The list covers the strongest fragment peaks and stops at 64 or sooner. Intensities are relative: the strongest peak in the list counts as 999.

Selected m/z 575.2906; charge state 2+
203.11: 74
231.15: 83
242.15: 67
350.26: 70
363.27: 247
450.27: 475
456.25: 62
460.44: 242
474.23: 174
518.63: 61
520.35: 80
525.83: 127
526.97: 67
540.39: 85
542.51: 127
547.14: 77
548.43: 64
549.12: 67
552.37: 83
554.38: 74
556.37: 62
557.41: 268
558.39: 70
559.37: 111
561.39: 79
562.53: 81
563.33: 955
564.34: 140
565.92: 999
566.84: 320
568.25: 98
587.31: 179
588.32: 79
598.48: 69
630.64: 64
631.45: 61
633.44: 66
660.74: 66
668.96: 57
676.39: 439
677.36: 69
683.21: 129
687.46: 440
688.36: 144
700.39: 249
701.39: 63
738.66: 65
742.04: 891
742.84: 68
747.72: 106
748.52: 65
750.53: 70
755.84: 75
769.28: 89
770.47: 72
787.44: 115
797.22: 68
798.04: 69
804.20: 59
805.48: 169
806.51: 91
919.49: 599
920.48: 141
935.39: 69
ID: VMNEIISGMR
Probability: 0.99
Competing matches: none close
Matched intensity: 55%; Bonds covered: 7 of 9; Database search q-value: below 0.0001; Measured neutral mass: 1148.567 Da; Order taken from the database: G8-R10
Explained peaks: 363.27 y3, 450.27 y4, 563.33 y5, 676.39 y6, 805.48 y7, 919.49 y8, 460.44 y8^2+, 525.83 y9^2+, 231.15 b2, 474.23 b4, 587.31 b5, 700.39 b6, 787.44 b7, 456.25 b4-18, 203.11 a2, 559.37 a5, 565.92 p-18^2+, 564.34 y5 isotope, 588.32 b5 isotope, 677.36 y6 isotope, 701.39 b6 isotope, 806.51 y7 isotope, 920.48 y8 isotope

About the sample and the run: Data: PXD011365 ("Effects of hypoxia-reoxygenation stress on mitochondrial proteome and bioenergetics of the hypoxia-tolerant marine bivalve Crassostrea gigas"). The sample analysed here came from Magallana gigas. Recorded for this sample: material: gill mitochondria; extract: phosphoprotein-enriched mitochondrial proteins. Enzyme used for proteolysis: trypsin. Low-resolution MS/MS; allow 0.5 m/z on fragment masses.